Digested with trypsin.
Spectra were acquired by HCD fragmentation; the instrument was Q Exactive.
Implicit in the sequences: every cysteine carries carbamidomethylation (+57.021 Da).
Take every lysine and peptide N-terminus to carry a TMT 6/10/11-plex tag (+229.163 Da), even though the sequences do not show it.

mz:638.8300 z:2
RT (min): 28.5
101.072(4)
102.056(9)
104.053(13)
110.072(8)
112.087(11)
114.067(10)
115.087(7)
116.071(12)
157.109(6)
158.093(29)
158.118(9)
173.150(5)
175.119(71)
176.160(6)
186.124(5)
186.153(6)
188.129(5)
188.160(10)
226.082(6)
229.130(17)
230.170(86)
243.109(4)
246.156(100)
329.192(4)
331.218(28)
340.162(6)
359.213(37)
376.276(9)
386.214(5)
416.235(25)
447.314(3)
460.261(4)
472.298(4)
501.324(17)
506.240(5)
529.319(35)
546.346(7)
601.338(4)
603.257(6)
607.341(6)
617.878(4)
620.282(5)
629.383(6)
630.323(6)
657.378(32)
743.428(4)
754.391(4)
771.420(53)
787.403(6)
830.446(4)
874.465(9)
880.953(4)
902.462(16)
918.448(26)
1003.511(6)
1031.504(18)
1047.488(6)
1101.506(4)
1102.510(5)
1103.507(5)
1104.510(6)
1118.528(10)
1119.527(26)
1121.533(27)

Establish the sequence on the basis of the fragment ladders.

Precursor (2+) at m/z 638.8300: neutral mass 1275.645 Da.

Stepping through the y ions from the C-terminus, beginning from water plus a proton (19.018):
y1 175.119: +156.101 = R
y2 246.156: +71.037 = A
y4 506.240: +260.084 = possibly E + M
y5 620.282: +114.042 = N
y? 918.448: +298.166 = residues left unassigned
Difference between MH+ and the last y ion: 358.20 = E with the terminal +229.16

b fragments, read from the N-terminus, starting with one proton (1.007):
b1 359.213: +358.206 = E with the terminal +229.16
b2 416.235: +57.022 = G
b3 529.319: +113.084 = L/I
b4 657.378: +128.059 = Q
b5 771.420: +114.042 = N
b6 902.462: +131.042 = M
b7 1031.504: +129.042 = E
Difference between MH+ less water and the last b ion: 227.14 = possibly A + R, or L/I + N, or Q + V

Record: peptide EGLQNMEAR, matched; mass 1275.644 Da, calculated. Telling L from I takes more than these masses.

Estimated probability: 99%
Annotated peaks: y1 at 175.12, y2 at 246.16, y4 at 506.24, y5 at 620.28, y8 at 918.45, b1 at 359.21, b2 at 416.24, b3 at 529.32, b4 at 657.38, b5 at 771.42, b6 at 902.46, b7 at 1031.50, y1-H2O at 157.11, y1-NH3 at 158.09, y2-NH3 at 229.13, y5-NH3 at 603.26, b5-NH3 at 754.39, a1 at 331.22, a3 at 501.32, a4 at 629.38, a5 at 743.43, a6 at 874.47, a7 at 1003.51, precursor-NH3^2 at 630.32, int. QN at 243.11, imm. Q at 101.07, imm. E at 102.06, imm. M at 104.05, imm. R-NH3 at 112.09, cleaved tag at 230.17